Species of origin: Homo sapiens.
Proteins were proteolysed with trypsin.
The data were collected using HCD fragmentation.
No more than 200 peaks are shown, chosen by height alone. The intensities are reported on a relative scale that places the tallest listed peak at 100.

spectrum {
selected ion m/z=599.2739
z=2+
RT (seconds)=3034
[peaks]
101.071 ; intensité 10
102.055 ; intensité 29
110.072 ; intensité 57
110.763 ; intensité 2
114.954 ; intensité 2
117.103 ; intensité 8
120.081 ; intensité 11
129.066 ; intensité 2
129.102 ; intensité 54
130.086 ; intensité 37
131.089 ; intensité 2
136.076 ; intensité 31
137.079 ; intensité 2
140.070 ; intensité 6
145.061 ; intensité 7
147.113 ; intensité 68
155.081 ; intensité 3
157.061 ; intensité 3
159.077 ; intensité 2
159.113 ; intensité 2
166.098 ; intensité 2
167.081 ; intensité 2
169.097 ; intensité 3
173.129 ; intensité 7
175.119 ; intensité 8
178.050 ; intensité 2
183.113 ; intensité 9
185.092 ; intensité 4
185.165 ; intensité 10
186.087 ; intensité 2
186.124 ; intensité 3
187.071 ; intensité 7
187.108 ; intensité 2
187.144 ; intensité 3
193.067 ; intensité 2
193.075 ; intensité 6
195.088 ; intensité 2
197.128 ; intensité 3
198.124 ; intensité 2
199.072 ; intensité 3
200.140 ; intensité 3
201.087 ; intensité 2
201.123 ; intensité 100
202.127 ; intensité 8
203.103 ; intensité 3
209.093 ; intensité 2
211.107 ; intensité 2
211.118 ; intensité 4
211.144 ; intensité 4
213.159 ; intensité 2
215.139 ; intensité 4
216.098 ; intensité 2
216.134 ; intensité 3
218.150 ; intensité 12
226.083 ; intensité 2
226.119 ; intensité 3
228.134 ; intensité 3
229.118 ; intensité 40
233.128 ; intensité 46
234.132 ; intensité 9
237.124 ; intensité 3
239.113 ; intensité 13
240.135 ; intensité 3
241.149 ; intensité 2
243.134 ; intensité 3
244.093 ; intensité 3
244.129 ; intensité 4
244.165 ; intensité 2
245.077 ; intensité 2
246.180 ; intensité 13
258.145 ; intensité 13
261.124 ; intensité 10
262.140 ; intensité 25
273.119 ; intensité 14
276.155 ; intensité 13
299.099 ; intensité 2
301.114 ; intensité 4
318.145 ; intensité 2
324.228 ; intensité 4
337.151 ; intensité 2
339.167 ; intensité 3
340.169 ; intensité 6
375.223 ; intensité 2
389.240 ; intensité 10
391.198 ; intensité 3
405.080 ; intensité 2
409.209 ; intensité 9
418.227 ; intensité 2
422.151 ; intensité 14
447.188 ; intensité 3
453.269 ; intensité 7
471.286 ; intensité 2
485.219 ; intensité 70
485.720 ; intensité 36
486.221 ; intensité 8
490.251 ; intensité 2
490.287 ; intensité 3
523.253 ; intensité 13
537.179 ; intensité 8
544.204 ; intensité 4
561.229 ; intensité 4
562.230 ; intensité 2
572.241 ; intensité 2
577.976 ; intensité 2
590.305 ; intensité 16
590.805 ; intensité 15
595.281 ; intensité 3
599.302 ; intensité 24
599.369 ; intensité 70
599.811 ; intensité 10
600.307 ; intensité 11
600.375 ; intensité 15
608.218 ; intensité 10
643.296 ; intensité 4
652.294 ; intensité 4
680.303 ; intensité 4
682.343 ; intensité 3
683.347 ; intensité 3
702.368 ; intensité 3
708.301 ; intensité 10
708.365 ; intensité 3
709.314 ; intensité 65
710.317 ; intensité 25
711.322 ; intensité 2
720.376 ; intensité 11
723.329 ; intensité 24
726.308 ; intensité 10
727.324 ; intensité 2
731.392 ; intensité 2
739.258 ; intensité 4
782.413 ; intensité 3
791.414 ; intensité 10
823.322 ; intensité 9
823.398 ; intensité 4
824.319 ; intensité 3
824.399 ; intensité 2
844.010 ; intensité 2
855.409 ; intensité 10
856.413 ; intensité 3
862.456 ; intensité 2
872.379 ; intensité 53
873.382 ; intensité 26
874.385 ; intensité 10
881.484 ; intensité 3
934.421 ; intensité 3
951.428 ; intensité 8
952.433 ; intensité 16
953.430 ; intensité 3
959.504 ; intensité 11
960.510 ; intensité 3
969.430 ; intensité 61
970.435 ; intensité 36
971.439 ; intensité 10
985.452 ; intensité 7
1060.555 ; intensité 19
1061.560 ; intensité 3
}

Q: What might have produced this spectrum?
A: VEPYGENFN(+0.98)K
How sure: almost certain

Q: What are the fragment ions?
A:
m/z 102.055: imm(E)
m/z 120.081: imm(F)
m/z 129.102: y1-H2O
m/z 130.086: y1-NH3
m/z 131.089: y1-NH3 M+1
m/z 136.076: imm(Y)
m/z 137.079: imm(Y) M+1
m/z 147.113: y1
m/z 159.077: internal GE-CO
m/z 187.071: internal GE
m/z 201.123: a2
m/z 202.127: a2 M+1
m/z 211.107: b2-H2O
m/z 216.098: internal EN-CO
m/z 226.083: internal EN-H2O
m/z 229.118: b2
m/z 233.128: internal PY-CO
m/z 234.132: internal PY-CO M+1
m/z 244.093: internal EN
m/z 244.129: y2-H2O
m/z 261.124: internal PY
m/z 262.140: y2
m/z 301.114: internal GEN
m/z 318.145: internal PYG
m/z 391.198: y3-H2O
m/z 409.209: y3
m/z 447.188: internal EPYG
m/z 485.219: y8²⁺
m/z 485.720: y8²⁺ M+1
m/z 486.221: y8²⁺ M+2
m/z 523.253: y4
m/z 561.229: internal PYGEN
m/z 562.230: internal PYGEN M+1
m/z 652.294: y5
m/z 708.301: internal PYGENF
m/z 709.314: y6
m/z 710.317: y6 M+1
m/z 711.322: y6 M+2
m/z 872.379: y7
m/z 873.382: y7 M+1
m/z 874.385: y7 M+2
m/z 951.428: y8-H2O
m/z 969.430: y8
m/z 970.435: y8 M+1
m/z 971.439: y8 M+2